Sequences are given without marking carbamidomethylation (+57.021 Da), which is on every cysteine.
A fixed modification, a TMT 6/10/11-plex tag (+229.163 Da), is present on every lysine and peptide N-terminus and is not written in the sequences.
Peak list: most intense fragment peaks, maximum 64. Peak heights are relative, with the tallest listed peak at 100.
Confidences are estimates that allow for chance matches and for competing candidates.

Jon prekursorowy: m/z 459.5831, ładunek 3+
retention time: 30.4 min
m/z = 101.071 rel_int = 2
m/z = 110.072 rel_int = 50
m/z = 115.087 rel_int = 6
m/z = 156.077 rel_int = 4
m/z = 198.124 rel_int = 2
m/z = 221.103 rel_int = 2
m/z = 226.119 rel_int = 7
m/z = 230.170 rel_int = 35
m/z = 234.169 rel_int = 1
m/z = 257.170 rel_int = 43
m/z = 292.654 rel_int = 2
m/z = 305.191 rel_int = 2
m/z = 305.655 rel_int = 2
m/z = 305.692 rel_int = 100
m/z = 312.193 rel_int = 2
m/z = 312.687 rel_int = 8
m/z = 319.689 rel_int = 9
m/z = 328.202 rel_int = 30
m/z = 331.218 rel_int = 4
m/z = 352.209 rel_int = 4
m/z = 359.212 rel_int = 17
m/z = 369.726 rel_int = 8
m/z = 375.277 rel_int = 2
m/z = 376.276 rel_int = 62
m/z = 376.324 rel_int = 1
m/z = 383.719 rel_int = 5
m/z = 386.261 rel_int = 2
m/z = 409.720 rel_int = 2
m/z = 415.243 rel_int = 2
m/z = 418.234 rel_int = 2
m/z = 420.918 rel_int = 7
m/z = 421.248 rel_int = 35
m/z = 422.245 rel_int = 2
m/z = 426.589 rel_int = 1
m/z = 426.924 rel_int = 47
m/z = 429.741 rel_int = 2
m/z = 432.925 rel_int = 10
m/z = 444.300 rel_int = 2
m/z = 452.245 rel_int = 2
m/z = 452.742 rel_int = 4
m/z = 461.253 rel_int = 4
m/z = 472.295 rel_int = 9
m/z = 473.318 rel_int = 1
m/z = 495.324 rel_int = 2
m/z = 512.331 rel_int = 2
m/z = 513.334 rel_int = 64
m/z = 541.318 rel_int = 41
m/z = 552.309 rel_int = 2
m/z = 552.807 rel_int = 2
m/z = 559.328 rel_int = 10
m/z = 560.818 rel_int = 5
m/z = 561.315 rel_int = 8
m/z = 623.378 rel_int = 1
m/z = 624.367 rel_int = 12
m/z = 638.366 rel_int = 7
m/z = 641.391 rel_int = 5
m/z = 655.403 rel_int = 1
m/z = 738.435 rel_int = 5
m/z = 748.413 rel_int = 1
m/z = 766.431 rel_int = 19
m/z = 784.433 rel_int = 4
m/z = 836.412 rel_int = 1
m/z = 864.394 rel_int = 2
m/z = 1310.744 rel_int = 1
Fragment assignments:
376.276	y1 +K
513.334	y2 +H
257.170	y2^2+
641.391	y3 +Q
369.726	y4^2+ +P
359.212	b1 +E
472.295	b2 +L
495.324	y2-18
623.378	y3-18
624.367	y3-17
312.687	y3-17^2+
541.318	b3-98
638.366	b4-98
766.431	b5-98
452.245	b6-98^2+
331.218	a1
444.300	a2
426.924	prec-98^3+
198.124	int. PQ-28
226.119	int. PQ
101.071	imm Q
110.072	imm H
230.170	tag ion
Likeliest peptide: ELS[Phospho]PQHK (confidence 99%)
Monoisotopic mass: 1375.7267 Da | Bonds covered: 6 of 6 | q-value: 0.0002 | Stretches of unproven order: none

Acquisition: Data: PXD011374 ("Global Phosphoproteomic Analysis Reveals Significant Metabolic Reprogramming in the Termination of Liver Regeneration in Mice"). Sample species: Mus musculus. The study maps protein phosphorylation in mouse liver at day 5 after partial hepatectomy, the termination phase of liver regeneration. It compares this with control liver. Samples were TMT-labelled and pooled, fractionated by high-pH reverse-phase chromatography, and phosphopeptides were enriched before LC-MS/MS. Sample conditions: material: liver; extract: phosphopeptides (IMAC enrichment). The enzyme used for digestion was trypsin. The peptide ions were fragmented by HCD; the mass spectrometer was Q Exactive Plus.